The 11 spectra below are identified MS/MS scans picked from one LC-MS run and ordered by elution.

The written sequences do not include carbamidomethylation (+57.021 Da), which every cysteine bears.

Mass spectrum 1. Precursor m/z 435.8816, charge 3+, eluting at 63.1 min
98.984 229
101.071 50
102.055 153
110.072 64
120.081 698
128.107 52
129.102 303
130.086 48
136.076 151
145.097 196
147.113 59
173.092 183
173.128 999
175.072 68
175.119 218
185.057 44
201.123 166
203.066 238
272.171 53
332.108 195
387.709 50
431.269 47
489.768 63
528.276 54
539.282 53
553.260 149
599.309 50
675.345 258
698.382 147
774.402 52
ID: SISDEVNEEKR (0.90)
Elemental formula: C52H88N16O23; Theoretical neutral mass: 1304.6208 Da
Fragment ions:
98.984 229 ?
101.071 50 ?
102.055 153 imm. E
110.072 64 ?
120.081 698 ?
128.107 52 ?
129.102 303 ?
130.086 48 ?
136.076 151 ?
145.097 196 ?
147.113 59 ?
173.092 183 ?
173.128 999 a2
175.072 68 ?
175.119 218 y1
185.057 44 ?
201.123 166 b2
203.066 238 ?
272.171 53 ?
332.108 195 int SDE
387.709 50 y6^2
431.269 47 ?
489.768 63 ?
528.276 54 ?
539.282 53 ?
553.260 149 y9^2
599.309 50 ?
675.345 258 y5
698.382 147 ?
774.402 52 ?

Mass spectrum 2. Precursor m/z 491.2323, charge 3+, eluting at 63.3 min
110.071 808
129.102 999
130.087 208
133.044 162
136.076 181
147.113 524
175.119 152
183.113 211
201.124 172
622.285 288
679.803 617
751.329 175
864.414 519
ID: LDNQHLESECVK (0.90)
Elemental formula: C60H98N18O23S; Theoretical neutral mass: 1470.6773 Da
Fragment ions:
110.071 808 imm. H
129.102 999 y1-H2O
130.087 208 y1-NH3
133.044 162 imm. C(cam)
136.076 181 ?
147.113 524 y1
175.119 152 ?
183.113 211 ?
201.124 172 a2
622.285 288 y5
679.803 617 y11^2
751.329 175 y6
864.414 519 y7

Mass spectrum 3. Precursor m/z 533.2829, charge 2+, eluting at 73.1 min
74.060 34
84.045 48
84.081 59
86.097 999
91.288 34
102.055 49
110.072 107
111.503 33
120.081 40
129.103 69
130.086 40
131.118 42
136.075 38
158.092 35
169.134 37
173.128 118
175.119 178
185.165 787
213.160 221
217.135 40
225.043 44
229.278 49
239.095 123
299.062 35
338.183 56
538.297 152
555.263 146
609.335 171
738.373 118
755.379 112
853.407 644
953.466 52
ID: LVDEAVTYR (0.99)
Elemental formula: C47H76N12O16; Theoretical neutral mass: 1064.5502 Da
Fragment ions:
74.060 34 imm. T
84.045 48 imm. E-H2O
84.081 59 ?
86.097 999 imm. L/I
91.288 34 ?
102.055 49 imm. E
110.072 107 ?
111.503 33 ?
120.081 40 ?
129.103 69 ?
130.086 40 ?
131.118 42 ?
136.075 38 imm. Y
158.092 35 y1-NH3
169.134 37 ?
173.128 118 ?
175.119 178 y1
185.165 787 a2
213.160 221 b2
217.135 40 ?
225.043 44 ?
229.278 49 ?
239.095 123 ?
299.062 35 ?
338.183 56 y2
538.297 152 y4
555.263 146 ?
609.335 171 y5
738.373 118 y6
755.379 112 ?
853.407 644 y7
953.466 52 ?

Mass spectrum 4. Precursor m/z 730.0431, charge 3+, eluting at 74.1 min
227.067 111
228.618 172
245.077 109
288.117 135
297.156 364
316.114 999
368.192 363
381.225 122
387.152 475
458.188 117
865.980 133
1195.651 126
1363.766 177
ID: [Acetyl]-SDAAAPAQAPAPPTHAPLTPHK (0.90)
Elemental formula: C97H150N28O30; Theoretical neutral mass: 2187.1073 Da
Fragment ions:
227.067 111 b2-H2O
228.618 172 ?
245.077 109 b2
288.117 135 a3
297.156 364 int PAQ
316.114 999 b3
368.192 363 int APAQ
381.225 122 y3
387.152 475 b4
458.188 117 b5
865.980 133 y17^2
1195.651 126 y11
1363.766 177 y13

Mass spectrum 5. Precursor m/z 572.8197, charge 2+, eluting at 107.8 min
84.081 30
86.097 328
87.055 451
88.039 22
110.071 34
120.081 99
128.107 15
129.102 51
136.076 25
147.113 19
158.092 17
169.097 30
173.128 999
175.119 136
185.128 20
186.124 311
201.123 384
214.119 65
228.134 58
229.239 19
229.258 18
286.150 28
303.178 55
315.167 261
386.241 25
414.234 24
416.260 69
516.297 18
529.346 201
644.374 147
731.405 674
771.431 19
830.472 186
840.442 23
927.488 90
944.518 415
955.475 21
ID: SLNVSDLLQR (0.99)
Elemental formula: C48H85N15O17; Theoretical neutral mass: 1143.6248 Da
Fragment ions:
84.081 30 ?
86.097 328 imm. L/I
87.055 451 imm. N
88.039 22 imm. D
110.071 34 ?
120.081 99 ?
128.107 15 ?
129.102 51 ?
136.076 25 ?
147.113 19 ?
158.092 17 y1-NH3
169.097 30 ?
173.128 999 a2
175.119 136 y1
185.128 20 ?
186.124 311 int NV-CO
201.123 384 b2
214.119 65 int NV
228.134 58 int LN
229.239 19 ?
229.258 18 ?
286.150 28 y2-NH3
303.178 55 y2
315.167 261 b3
386.241 25 a4
414.234 24 b4
416.260 69 y3
516.297 18 ?
529.346 201 y4
644.374 147 y5
731.405 674 y6
771.431 19 ?
830.472 186 y7
840.442 23 ?
927.488 90 y8-NH3
944.518 415 y8
955.475 21 ?

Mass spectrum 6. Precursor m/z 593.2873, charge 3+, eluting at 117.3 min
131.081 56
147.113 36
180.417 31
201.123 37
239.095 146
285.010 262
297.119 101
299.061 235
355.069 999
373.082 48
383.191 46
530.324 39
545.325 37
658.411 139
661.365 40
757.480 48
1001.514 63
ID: SASSAMELPNEMAQALK (0.90)
Elemental formula: C73H124N20O27S2; Theoretical neutral mass: 1776.8386 Da
Fragment ions:
131.081 56 a2
147.113 36 y1
180.417 31 ?
201.123 37 ?
239.095 146 ?
285.010 262 ?
297.119 101 ?
299.061 235 ?
355.069 999 ?
373.082 48 ?
383.191 46 ?
530.324 39 y5
545.325 37 ?
658.411 139 ?
661.365 40 y6
757.480 48 ?
1001.514 63 y9

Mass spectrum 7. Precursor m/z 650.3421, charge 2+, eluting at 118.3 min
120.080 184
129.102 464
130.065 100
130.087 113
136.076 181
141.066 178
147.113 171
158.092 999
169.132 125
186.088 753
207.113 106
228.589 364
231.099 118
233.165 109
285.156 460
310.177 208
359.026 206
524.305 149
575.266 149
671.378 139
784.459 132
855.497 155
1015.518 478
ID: NAVCAIFTIYK (0.99)
Elemental formula: C60H94N14O16S; Theoretical neutral mass: 1298.6693 Da
Fragment ions:
120.080 184 imm. F
129.102 464 y1-H2O
130.065 100 ?
130.087 113 y1-NH3
136.076 181 imm. Y
141.066 178 ?
147.113 171 y1
158.092 999 a2
169.132 125 ?
186.088 753 b2
207.113 106 ?
228.589 364 ?
231.099 118 ?
233.165 109 ?
285.156 460 b3
310.177 208 y2
359.026 206 ?
524.305 149 y4
575.266 149 ?
671.378 139 y5
784.459 132 y6
855.497 155 y7
1015.518 478 y8

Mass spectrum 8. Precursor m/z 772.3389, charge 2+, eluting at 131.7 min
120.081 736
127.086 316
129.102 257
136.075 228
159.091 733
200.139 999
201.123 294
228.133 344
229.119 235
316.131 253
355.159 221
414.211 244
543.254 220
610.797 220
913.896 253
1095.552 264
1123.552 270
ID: NIWEYGDFTGNDI (0.90)
Elemental formula: C70H94N16O24; Theoretical neutral mass: 1542.6627 Da
Fragment ions:
120.081 736 imm. F
127.086 316 ?
129.102 257 ?
136.075 228 imm. Y
159.091 733 imm. W
200.139 999 a2
201.123 294 ?
228.133 344 b2
229.119 235 y2-H2O
316.131 253 int WE
355.159 221 ?
414.211 244 b3
543.254 220 b4
610.797 220 ?
913.896 253 ?
1095.552 264 ?
1123.552 270 ?

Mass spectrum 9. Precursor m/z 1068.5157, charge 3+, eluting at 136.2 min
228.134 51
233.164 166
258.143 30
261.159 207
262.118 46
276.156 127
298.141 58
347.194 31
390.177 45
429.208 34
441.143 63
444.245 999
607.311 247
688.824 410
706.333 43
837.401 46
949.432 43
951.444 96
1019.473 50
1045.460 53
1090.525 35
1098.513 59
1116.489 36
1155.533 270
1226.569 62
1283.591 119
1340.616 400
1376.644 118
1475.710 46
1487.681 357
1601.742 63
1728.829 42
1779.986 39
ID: LFASDTANQAATNAVQIFGGAGFNTEYPAEK (0.99)
Elemental formula: C142H211N37O48; Theoretical neutral mass: 3202.5207 Da
Fragment ions:
228.134 51 int VQ
233.164 166 a2
258.143 30 y2-H2O
261.159 207 b2
262.118 46 int FN
276.156 127 y2
298.141 58 int PAE
347.194 31 y3
390.177 45 int AGFN
429.208 34 ?
441.143 63 ?
444.245 999 y4
607.311 247 y5
688.824 410 ?
706.333 43 b7
837.401 46 y7
949.432 43 ?
951.444 96 y8
1019.473 50 b10
1045.460 53 ?
1090.525 35 b11
1098.513 59 y9
1116.489 36 ?
1155.533 270 y10
1226.569 62 y11
1283.591 119 y12
1340.616 400 y13
1376.644 118 b14
1475.710 46 b15
1487.681 357 y14
1601.742 63 ?
1728.829 42 y16
1779.986 39 ?

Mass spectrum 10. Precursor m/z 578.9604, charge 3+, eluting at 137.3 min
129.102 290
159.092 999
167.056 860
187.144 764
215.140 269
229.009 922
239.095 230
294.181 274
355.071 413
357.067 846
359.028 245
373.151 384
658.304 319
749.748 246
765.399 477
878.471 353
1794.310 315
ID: LQSAEEAQLWADVFK (0.90)
Elemental formula: C79H119N19O25; Theoretical neutral mass: 1733.8625 Da
Fragment ions:
129.102 290 y1-H2O
159.092 999 imm. W
167.056 860 ?
187.144 764 ?
215.140 269 ?
229.009 922 ?
239.095 230 ?
294.181 274 y2
355.071 413 ?
357.067 846 ?
359.028 245 ?
373.151 384 int WAD
658.304 319 b6
749.748 246 ?
765.399 477 y6
878.471 353 y7
1794.310 315 ?

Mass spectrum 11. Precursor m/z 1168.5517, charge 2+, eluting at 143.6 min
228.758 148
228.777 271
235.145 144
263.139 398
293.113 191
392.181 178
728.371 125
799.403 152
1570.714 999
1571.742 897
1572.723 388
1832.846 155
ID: VYEINFPSSQDAWAYFSVGR (0.90)
Elemental formula: C109H150N26O32; Theoretical neutral mass: 2335.0909 Da
Fragment ions:
228.758 148 ?
228.777 271 ?
235.145 144 a2
263.139 398 b2
293.113 191 int YE
392.181 178 b3
728.371 125 y6
799.403 152 y7
1570.714 999 y14
1571.742 897 ?
1572.723 388 ?
1832.846 155 ?

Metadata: Source organism: Caenorhabditis elegans. The study asks how C. elegans encodes a learned salt concentration, and seeks neuronal targets of the kinase PKC-1. Neuron-specific proteins were biotinylated by pan-neuronal TurboID and enriched with streptavidin. Total and phosphopeptide profiles were then compared between pkc-1 loss-of-function mutants and worms expressing gain-of-function pkc-1 pan-neuronally, in triplicate. The sample: material: whole animals, neuronal proteins labelled by TurboID; genotype: pkc-1(nj3) loss of function; pan-neuronal TurboID; time: young adult; extract: streptavidin-enriched proteins, total peptides. Digestion: trypsin. How were the spectra acquired? On Q Exactive HF, using HCD.